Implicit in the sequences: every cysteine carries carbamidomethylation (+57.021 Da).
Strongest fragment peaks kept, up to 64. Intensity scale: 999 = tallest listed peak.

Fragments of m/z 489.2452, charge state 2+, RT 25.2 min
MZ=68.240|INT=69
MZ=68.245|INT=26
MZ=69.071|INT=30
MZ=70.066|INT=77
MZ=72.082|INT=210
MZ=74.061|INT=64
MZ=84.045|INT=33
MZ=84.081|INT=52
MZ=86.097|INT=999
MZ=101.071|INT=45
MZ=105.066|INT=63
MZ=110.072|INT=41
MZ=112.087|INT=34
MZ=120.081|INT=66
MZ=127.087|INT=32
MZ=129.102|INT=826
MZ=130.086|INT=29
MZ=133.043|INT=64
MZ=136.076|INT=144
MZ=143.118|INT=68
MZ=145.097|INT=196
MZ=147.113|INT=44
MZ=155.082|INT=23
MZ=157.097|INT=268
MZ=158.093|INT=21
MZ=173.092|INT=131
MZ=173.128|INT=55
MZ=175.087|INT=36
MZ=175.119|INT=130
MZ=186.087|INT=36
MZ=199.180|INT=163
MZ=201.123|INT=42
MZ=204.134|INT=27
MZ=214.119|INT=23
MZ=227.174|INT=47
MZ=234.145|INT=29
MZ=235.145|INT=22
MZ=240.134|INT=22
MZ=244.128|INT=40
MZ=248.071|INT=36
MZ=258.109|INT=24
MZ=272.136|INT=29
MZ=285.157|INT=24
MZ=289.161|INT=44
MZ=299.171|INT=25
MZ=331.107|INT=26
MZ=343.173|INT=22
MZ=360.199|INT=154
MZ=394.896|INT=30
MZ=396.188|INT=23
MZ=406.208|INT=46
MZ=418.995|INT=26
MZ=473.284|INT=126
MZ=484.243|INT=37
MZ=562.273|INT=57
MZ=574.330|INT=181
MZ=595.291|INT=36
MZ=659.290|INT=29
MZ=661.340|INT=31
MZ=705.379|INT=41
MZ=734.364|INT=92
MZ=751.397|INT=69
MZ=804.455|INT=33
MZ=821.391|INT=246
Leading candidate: (carb)-ISCTIANR (prob. 99%)
Modified residues: carbamylation on the N-terminus; From protein: Fibronectin (FN1, P02751); Measured neutral mass: 976.476 Da
Assigned peaks:
  74.061 T immonium
  86.097 L/I immonium
  112.087 R-NH3 immonium
  129.102 a1+
  133.043 C(cam) immonium
  157.097 b1+
  158.093 y1-NH3+
  175.119 y1+
  186.087 internal-AN
  244.128 b2+
  248.071 internal-SC
  272.136 y2-NH3+
  289.161 y2+
  299.171 internal-IAN
  343.173 y3-NH3+
  360.199 y3+
  473.284 y4+
  574.330 y5+
  734.364 y6+
  821.391 y7+

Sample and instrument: Sample origin: Homo sapiens. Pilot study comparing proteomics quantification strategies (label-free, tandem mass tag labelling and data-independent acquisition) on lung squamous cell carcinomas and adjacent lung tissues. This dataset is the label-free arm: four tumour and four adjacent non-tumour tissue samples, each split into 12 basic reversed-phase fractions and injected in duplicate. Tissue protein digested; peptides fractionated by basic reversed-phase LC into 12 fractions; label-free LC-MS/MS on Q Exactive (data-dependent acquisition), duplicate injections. Experimental condition: material: lung tissue; clinical group: adjacent non-tumor lung; method: label-free LC-MS/MS, Q Exactive, basic reversed-phase fractionation; fraction: bRPLC fraction 08. The protease here was trypsin. The technique used to fragment the peptides was HCD.